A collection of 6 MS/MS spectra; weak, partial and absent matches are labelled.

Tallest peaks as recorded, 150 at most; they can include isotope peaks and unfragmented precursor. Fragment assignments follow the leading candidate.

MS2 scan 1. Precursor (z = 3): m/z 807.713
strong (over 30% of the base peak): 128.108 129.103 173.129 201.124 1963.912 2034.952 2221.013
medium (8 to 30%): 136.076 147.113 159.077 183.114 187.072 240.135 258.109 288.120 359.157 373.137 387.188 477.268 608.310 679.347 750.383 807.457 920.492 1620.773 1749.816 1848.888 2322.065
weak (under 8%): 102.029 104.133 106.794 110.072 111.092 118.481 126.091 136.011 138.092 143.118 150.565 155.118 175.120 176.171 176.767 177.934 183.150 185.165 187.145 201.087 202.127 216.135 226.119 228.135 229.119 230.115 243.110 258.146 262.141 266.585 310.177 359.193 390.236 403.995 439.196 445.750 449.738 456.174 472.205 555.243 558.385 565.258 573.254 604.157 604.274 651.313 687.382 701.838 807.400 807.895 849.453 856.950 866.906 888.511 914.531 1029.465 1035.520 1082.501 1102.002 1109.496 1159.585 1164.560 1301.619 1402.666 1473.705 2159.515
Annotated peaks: nothing assigned
What it could be: unidentified

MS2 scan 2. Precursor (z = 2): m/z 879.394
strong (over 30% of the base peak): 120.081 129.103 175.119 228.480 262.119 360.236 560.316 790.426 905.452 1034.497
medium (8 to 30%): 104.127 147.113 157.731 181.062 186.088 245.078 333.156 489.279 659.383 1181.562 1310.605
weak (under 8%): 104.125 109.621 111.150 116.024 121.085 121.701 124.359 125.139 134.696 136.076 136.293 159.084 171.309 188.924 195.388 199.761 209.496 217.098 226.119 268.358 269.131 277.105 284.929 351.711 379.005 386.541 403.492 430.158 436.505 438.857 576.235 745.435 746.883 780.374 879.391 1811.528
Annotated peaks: 175.119 y1, 360.236 y2, 489.279 y3, 560.316 y4, 659.383 y5, 790.426 y6, 905.452 y7, 1034.497 y8, 1181.562 y9, 1310.605 y10, 262.119 b2, 333.156 b3, 879.391 precursor++, 186.088 internal NA, 245.078 internal DE, 430.158 internal NADE, 120.081 imm F, 121.085 imm F M+1
What it could be:
- FNADEFEDMVAEK(+57.02)R	0.75
- anything else	0.25

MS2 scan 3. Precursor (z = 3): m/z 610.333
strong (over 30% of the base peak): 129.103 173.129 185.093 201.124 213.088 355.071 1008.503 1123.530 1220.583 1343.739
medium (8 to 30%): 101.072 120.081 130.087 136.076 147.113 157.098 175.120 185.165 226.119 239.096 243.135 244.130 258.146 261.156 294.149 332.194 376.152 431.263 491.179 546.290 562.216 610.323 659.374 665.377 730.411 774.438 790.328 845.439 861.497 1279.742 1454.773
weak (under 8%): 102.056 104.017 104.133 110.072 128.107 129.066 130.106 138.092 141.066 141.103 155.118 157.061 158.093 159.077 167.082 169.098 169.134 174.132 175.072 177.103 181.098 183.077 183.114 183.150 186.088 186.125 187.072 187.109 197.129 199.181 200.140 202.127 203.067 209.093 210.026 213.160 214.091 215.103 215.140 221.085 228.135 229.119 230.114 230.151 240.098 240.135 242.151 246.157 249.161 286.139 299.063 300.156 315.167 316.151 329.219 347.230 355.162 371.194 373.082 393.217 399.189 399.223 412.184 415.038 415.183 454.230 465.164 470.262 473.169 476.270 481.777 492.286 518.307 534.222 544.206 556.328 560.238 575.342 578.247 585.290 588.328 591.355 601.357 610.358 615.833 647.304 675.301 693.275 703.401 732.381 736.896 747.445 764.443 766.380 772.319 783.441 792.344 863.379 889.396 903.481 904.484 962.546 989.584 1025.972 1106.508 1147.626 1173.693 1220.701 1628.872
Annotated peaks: 147.113 y1, 294.149 y2, 393.217 y3, 492.286 y4, 591.355 y5, 747.445 y7, 989.584 y9, 588.328 y11++, 1343.739 y13, 736.896 y14++, 1628.872 y16, 201.124 b2, 258.146 b3, 129.103 y1-H2O, 130.087 y1-NH3, 329.219 y3-CH4SO, 556.328 y11-CH4SO++, 1279.742 y13-CH4SO, 1454.773 y14-H2O, 183.114 b2-H2O, 240.135 b3-H2O, 173.129 a2, 230.151 a3, 286.139 internal GVE, 355.162 internal PAAD, 412.184 internal PAADG, 102.056 imm E, 130.106 y1-H2O M+1, 174.132 a2 M+1, 202.127 b2 M+1
What it could be:
- TVGVEPAADGK(+57.02)GVVVVM(+15.99)K	0.45
- TVGVEPAAD(+57.02)GKGVVVVM(+15.99)K	0.25
- anything else	0.30

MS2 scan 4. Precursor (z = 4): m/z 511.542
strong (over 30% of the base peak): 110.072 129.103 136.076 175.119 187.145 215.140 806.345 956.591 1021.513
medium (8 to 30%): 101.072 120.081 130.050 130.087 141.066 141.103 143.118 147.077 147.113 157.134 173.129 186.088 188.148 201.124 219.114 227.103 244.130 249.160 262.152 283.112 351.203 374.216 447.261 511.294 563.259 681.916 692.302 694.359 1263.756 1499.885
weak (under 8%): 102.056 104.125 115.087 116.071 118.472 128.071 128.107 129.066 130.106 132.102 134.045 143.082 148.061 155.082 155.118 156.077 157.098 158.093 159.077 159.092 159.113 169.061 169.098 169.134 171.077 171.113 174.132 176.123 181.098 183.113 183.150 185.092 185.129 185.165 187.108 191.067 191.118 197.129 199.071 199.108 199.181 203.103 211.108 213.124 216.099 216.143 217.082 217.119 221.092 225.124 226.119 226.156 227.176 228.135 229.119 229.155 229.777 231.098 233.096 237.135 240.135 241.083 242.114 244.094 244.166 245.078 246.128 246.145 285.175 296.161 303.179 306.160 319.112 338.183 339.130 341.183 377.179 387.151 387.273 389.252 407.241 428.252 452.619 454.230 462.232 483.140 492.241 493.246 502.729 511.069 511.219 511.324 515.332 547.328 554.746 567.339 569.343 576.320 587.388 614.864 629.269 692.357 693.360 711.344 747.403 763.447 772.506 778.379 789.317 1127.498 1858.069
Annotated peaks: 175.119 y1, 389.252 y3, 587.388 y5, 772.506 y6, 956.591 y8, 547.328 y9++, 1263.756 y11, 681.916 y12++, 1499.885 y13, 567.339 y15+++, 1858.069 y17, 186.088 b2, 169.061 b2-NH3, 158.093 a2, 110.072 imm H, 176.123 y1 M+1
What it could be:
- ANGTTVHVGIHPSK(+57.02)VVITR	0.90
Intensity explained: 16% | Order not shown by the fragments: A1-N2, G3-T4, T5-V6, G9-I10, P12-S13, I17-T18

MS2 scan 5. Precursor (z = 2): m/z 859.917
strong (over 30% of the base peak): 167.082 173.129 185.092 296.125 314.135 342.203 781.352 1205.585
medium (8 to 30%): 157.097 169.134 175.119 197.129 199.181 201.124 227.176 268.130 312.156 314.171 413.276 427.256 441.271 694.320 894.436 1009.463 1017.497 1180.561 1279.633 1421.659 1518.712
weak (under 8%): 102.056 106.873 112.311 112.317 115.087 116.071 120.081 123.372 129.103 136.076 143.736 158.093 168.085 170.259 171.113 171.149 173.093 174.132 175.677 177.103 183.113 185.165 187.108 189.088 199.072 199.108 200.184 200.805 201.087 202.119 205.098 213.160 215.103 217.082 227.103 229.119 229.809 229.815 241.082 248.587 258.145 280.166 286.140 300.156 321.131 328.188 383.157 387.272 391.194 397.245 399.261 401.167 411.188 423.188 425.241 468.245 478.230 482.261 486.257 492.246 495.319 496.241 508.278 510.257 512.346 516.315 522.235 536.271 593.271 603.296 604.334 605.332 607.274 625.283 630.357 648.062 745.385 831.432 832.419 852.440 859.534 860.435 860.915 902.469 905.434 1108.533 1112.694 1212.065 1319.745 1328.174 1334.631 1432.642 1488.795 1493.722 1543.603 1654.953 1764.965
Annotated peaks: 175.119 y1, 391.194 y3, 522.235 y4, 593.271 y5, 694.320 y6, 781.352 y7, 894.436 y8, 1009.463 y9, 1108.533 y10, 1205.585 y11, 603.296 y11++, 1334.631 y12, 1421.659 y13, 1518.712 y14, 201.124 b2, 158.093 y1-NH3, 183.113 b2-H2O, 280.166 b3-H2O, 496.241 b5-H2O, 173.129 a2, 296.125 internal PSE-H2O, 312.156 internal PVD, 314.135 internal PSE, 328.188 internal VDI, 411.188 internal PSEP, 425.241 internal PVDI, 510.257 internal PSEPV, 625.283 internal PSEPVD, 102.056 imm E, 174.132 a2 M+1
What it could be:
- SLPSEPVDISTAMSER	0.99
Intensity explained: 54% | Order not shown by the fragments: S1-L2, S14-E15

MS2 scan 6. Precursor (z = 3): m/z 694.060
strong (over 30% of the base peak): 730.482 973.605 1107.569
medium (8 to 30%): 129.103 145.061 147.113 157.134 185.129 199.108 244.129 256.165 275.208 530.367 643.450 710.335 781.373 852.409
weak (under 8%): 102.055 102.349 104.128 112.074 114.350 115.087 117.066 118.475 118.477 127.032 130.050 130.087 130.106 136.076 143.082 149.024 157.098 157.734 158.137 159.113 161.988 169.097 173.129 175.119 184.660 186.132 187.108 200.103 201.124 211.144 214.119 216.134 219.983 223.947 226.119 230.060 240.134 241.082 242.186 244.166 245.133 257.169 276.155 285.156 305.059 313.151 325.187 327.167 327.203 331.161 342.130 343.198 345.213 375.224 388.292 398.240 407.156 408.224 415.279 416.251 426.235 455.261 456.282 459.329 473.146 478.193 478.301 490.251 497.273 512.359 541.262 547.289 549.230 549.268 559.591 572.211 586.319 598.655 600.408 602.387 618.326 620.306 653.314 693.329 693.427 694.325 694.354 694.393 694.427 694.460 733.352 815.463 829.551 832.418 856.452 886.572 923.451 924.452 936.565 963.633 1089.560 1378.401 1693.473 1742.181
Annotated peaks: 147.113 y1, 276.155 y2, 375.224 y3, 490.251 y4, 653.314 y5, 710.335 y6, 781.373 y7, 852.409 y8, 923.451 y9, 145.061 b2, 244.129 b3, 331.161 b4, 586.319 b7, 478.301 b10++, 129.103 y1-H2O, 130.087 y1-NH3, 226.119 b3-H2O, 313.151 b4-H2O, 426.235 b5-H2O, 497.273 b6-H2O, 117.066 a2, 216.134 a3, 200.103 internal AAG, 214.119 internal AAA, 256.165 internal LAA, 327.203 internal LAAA, 343.198 internal SLAA, 407.156 internal AGYD, 102.055 imm E, 136.076 imm Y, 130.106 y1-H2O M+1, 245.133 b3 M+1, 257.169 internal LAA M+1, 924.452 y9 M+1
What it could be:
- SGVSLAALKKSLAAAGYDVEK at M+2	0.99
Intensity explained: 32% | Order not shown by the fragments: S1-G2, L5-A7, L8-K10, S11-L12

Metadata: In terms of species, the sample is from Mus musculus. The enzyme used for digestion was trypsin. Data were collected on Q Exactive HF. Processing: isotope clusters collapsed and converted to charge 1; other peaks left as measured.